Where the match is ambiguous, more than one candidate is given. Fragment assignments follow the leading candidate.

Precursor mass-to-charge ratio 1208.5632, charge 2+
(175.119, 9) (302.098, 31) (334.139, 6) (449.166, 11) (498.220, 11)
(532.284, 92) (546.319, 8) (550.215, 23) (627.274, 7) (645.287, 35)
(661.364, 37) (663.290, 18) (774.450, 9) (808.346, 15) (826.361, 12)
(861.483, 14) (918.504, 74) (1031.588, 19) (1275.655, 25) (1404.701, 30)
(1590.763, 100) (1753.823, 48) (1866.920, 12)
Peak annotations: y1 (175.119); y5 (661.364); y6 (774.450); y7 (861.483); y8 (918.504); y9 (1031.588); y11 (1275.655); y12 (1404.701); y14 (1590.763); y15 (1753.823); y16 (1866.920); b3 (302.098); b4 (449.166); b5 (550.215); b7 (826.361); b6-H2O (645.287); b7-H2O (808.346); internal-GEF (334.139)
Candidate: DGEFTLYGEEDEIGSIEPFLR
Match confidence: 0.98
Modifications: none
Mass error: +0.0 ppm
Intensity explained: 79%
Bonds covered: 13 of 20
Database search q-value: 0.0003
Protein match: Transthyretin-like family protein (HPBE_LOCUS9297, A0A183FP05)
Location: 64-84
Organism: Heligmosomoides polygyrus
Measured neutral mass: 2415.112 Da
Stretches of unproven order: D1-E3, G8-E9, D11-E12, E17-L20

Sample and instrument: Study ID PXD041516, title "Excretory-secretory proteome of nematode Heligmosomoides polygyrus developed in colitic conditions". Sample: Heligmosomoides polygyrus bakeri. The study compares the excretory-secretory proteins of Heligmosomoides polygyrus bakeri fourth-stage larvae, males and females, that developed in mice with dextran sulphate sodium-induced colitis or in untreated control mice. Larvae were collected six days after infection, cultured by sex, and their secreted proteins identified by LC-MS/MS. Sample conditions: material: excretory-secretory products; time: L4 stage (6 days post infection). Digestion protease: trypsin. MS used: LTQ Orbitrap Elite.